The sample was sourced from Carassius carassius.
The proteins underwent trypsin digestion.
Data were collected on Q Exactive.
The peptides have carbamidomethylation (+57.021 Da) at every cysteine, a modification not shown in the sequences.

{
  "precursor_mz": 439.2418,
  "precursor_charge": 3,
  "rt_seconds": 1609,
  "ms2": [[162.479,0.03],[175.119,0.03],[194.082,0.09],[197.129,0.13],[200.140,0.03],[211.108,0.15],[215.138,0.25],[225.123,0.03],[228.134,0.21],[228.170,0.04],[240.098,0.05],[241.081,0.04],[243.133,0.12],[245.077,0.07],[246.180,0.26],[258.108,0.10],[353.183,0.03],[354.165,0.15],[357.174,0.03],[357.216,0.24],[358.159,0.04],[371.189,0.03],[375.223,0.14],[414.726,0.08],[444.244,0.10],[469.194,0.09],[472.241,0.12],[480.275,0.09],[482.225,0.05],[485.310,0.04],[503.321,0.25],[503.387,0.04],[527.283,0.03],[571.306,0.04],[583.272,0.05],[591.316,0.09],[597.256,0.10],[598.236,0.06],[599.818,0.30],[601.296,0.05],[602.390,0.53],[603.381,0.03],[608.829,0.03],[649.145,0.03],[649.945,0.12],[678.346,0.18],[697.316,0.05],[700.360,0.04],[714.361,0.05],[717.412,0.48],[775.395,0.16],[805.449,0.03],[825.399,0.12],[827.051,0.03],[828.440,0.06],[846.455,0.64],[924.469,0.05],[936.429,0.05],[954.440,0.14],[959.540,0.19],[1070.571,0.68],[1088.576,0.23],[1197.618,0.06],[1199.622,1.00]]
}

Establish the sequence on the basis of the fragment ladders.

Precursor: m/z 439.2418; charge: 3+; neutral mass: 1314.704 Da.

From a start of water plus a proton (19.018), the y ions read from the C-terminal end:
y2 246.180: +227.162 = a gap (could be K + V, in either order)
y3 375.223: +129.043 = E
y4 503.321: +128.098 = K
y5 602.390: +99.069 = V
y6 717.412: +115.022 = D
y7 846.455: +129.043 = E
y8 959.540: +113.085 = L/I
y9 1088.576: +129.036 = E
Gap between the last y ion and the whole peptide (MH+): 227.13 = a gap (could be A + R, or L/I + N, or Q + V, in either order)

b series, N-terminal end first, starting from the mass of a proton (1.007):
b2 228.134: +227.127 = a gap (could be A + R, or L/I + N, or Q + V, in either order)
b3 357.174: +129.040 = E

From these steps alone: <227.127>ELEDVKE<227.162>. L stands for leucine or isoleucine, which have the same mass.

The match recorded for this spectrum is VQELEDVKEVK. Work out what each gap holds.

Gap 227.127 -> VQ (227.127)
Gap 227.162 -> VK (227.163)
The peptide's calculated mass is 1314.703 Da.

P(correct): 99%
Peaks accounted for:
| m/z | ion |
|---|---|
| 200.140 | a2 |
| 211.108 | b2-17 |
| 215.138 | internal-EL-28 |
| 225.123 | internal-EL-18 |
| 228.134 | b2 |
| 228.170 | y2-18 |
| 240.098 | internal-QE-18 |
| 243.133 | internal-EL |
| 245.077 | internal-ED |
| 246.180 | y2 |
| 258.108 | internal-QE |
| 353.183 | internal-QEL-18 |
| 357.174 | b3 |
| 357.216 | y3-18 |
| 358.159 | internal-LED |
| 371.189 | internal-QEL |
| 375.223 | y3 |
| 414.726 | y7-18^2 |
| 472.241 | internal-EDVK |
| 480.275 | y8^2 |
| 485.310 | y4-18 |
| 503.321 | y4 |
| 599.818 | y10-18^2 |
| 602.390 | y5 |
| 608.829 | y10^2 |
| 697.316 | b6-17 |
| 717.412 | y6 |
| 828.440 | y7-18 |
| 846.455 | y7 |
| 924.469 | b8-17 |
| 959.540 | y8 |
| 1070.571 | y9-18 |
| 1088.576 | y9 |
| 1199.622 | y10-17 |